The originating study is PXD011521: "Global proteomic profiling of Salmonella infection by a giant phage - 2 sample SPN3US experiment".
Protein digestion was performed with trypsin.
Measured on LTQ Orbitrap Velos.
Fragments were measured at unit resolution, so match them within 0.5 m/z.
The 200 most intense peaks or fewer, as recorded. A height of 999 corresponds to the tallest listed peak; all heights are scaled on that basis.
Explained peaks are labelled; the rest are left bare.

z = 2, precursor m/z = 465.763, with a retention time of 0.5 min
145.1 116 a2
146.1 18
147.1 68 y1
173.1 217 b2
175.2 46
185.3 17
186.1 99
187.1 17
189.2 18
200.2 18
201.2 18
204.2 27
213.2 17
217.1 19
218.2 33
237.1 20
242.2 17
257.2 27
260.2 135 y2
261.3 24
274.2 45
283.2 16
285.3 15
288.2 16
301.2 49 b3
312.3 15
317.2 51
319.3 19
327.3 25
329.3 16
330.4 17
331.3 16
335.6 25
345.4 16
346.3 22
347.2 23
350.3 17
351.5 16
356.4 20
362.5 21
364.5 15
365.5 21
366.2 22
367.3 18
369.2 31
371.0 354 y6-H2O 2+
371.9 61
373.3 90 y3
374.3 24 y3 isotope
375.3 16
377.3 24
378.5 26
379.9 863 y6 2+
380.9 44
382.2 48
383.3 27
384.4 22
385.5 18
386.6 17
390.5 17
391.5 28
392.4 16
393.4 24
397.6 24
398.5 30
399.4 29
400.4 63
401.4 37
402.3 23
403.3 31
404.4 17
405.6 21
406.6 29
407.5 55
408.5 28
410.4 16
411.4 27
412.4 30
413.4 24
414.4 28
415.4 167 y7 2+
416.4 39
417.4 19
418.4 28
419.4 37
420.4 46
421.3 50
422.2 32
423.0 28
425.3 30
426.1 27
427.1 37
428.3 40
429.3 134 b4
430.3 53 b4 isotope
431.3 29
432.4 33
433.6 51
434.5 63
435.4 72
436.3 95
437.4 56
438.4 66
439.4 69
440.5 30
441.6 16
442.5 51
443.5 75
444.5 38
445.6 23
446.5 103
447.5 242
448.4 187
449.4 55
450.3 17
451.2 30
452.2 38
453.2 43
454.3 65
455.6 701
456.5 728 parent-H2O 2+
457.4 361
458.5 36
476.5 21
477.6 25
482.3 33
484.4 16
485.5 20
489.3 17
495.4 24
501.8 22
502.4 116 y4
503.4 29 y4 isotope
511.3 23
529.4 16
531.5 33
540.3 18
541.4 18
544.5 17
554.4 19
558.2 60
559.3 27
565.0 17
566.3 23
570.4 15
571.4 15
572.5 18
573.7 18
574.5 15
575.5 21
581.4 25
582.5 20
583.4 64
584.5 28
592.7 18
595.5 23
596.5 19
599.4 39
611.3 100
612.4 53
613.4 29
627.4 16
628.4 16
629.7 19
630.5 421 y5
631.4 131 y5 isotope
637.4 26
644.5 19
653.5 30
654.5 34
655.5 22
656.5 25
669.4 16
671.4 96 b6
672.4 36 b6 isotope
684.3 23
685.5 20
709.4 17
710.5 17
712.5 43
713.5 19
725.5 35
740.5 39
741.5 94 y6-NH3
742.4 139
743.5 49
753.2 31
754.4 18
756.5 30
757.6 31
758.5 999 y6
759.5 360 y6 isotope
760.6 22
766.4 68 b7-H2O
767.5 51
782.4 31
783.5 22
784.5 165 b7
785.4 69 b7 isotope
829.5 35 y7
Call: TAQQEILK
How sure: 0.99
Chemical formula: C40H71N11O14
Calculated mass: 929.5182 Da
Matched intensity: 45%
Bonds covered: 7 of 7
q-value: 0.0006
Observed mass: 929.511 Da